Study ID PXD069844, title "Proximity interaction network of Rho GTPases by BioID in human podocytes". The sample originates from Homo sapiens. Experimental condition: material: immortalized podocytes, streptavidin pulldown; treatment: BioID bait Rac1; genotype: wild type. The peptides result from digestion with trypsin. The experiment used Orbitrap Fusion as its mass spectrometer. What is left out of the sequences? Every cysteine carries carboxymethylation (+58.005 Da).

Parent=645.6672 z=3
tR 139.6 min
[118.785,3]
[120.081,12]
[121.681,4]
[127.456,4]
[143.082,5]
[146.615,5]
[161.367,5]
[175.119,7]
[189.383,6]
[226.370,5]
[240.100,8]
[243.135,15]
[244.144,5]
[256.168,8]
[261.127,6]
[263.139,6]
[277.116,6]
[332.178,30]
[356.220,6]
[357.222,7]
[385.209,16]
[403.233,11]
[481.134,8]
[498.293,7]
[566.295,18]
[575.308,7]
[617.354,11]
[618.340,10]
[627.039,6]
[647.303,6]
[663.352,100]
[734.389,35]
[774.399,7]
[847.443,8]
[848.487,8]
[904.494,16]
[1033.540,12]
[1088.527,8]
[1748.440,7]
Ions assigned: 175.12 y1 +R, 403.23 y3 +LS[+27.9949], 566.30 y4 +Y, 663.35 y5 +P, 332.18 y5++, 734.39 y6 +A, 904.49 y8 +GL, 1033.54 y9 +E, 143.08 b2 +AA, 256.17 b3 +L, 385.21 b4 +E, 498.29 b5 +L, 774.40 b7 +FE, 1088.53 b10 +QEG, 243.14 internal LE, 261.13 internal PY, 356.22 internal LEL, 120.08 Imm-F
Likeliest peptide: AALELFEQEGLAPYLS[+27.9949]R, 0.85
Mods: formylation on S16
Molecular formula: C88H135N21O28
Theoretical neutral mass: 1933.9785 Da
From protein: Bifunctional ligase/repressor BirA (birA, P06709)
Residues: 248-264
Protein's organism: Escherichia coli
Residues whose order the peaks leave open: F6-E7, L15-S16